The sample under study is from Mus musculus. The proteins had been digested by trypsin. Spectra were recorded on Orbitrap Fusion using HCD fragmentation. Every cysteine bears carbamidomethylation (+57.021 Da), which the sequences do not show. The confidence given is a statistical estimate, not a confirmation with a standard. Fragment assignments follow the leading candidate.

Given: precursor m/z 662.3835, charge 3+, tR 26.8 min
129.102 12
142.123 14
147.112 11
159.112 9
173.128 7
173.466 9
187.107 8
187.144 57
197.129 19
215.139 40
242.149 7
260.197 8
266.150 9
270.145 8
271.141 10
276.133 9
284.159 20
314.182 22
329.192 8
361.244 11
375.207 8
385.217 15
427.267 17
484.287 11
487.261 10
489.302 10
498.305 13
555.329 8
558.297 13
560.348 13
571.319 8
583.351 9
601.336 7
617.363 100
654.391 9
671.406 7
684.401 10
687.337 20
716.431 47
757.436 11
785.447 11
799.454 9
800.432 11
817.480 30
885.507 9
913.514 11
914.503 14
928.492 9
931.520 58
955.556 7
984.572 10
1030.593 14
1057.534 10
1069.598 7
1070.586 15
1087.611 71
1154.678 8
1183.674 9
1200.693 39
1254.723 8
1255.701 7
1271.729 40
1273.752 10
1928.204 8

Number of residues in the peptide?
It contains 19 residues.

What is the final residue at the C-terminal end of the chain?
It is lysine (K).

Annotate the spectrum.
m/z 129.102: y1-H2O
m/z 147.112: y1
m/z 159.112: internal SV-CO
m/z 187.107: internal SV
m/z 187.144: a2
m/z 197.129: b2-H2O
m/z 215.139: b2
m/z 242.149: internal ALG
m/z 260.197: y2
m/z 271.141: internal GVN
m/z 284.159: b3-H2O
m/z 314.182: internal AK(+114.04)
m/z 361.244: y3
m/z 385.217: internal AK(+114.04)A
m/z 427.267: internal K(+114.04)AL
m/z 484.287: internal VAK(+114.04)A
m/z 489.302: y4
m/z 498.305: internal AK(+114.04)AL
m/z 617.363: y6
m/z 716.431: y7
m/z 757.436: y14++
m/z 785.447: b7
m/z 817.480: y8
m/z 913.514: y9-H2O
m/z 914.503: y9-NH3
m/z 931.520: y9
m/z 955.556: b9
m/z 1030.593: y10
m/z 1069.598: y11-H2O
m/z 1070.586: y11-NH3
m/z 1087.611: y11
m/z 1183.674: y12-NH3
m/z 1200.693: y12
m/z 1271.729: y13

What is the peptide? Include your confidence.
ITSVAK(+114.04)ALGVNTVGAQTLK (0.99)

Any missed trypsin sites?
There are none.

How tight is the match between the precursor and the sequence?
The calculated m/z equals 662.3845; accordingly, the error equals -1.5 ppm.

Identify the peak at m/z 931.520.
The ion y9 gives the peak at m/z 931.520; it corresponds to the last 9 residues (NTVGAQTLK), charge 1+.

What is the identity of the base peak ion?
m/z 617.363 is assigned as y6, that is, the last 6 residues (GAQTLK), charge 1+.